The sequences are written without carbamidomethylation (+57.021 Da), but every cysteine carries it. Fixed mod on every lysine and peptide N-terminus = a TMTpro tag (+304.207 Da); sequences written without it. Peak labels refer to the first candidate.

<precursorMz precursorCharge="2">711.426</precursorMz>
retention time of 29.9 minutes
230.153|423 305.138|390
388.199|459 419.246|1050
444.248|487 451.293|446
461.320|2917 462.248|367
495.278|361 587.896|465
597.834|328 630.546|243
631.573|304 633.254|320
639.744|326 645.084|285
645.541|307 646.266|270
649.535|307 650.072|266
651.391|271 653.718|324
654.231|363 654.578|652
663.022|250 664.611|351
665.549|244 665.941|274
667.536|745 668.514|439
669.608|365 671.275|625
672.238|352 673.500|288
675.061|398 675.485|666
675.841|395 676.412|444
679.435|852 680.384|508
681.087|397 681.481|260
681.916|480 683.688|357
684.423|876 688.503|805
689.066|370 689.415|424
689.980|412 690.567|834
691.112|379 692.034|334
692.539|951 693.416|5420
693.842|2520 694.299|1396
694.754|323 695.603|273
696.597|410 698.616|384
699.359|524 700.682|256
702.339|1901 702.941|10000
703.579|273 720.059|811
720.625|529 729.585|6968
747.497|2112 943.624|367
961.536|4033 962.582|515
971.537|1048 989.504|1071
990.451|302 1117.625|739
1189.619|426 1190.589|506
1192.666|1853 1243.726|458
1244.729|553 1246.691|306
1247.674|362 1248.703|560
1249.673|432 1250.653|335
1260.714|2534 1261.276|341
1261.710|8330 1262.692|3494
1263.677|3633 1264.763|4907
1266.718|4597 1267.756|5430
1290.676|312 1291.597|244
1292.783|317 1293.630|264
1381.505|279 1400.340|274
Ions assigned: [(461.320, "b1+"), (676.412, "y3-NH3+"), (693.416, "y3+"), (702.941, "precursor-NH3++"), (961.536, "y6+"), (971.537, "b6+")]
Best match: RPGNQNK - 90%
Modified residues: only the fixed ones
Monoisotopic mass: 1420.8396 Da
Matched intensity: 22%
Order taken from the database: P2-N4, Q5-N6

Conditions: The sample was obtained from Streptomyces formicae. Experimental condition: material: whole-cell biomass; medium: SFM agar; time: 5 days growth. Enzyme: trypsin. Tandem mass spectra were obtained on Orbitrap Eclipse by means of CID fragmentation.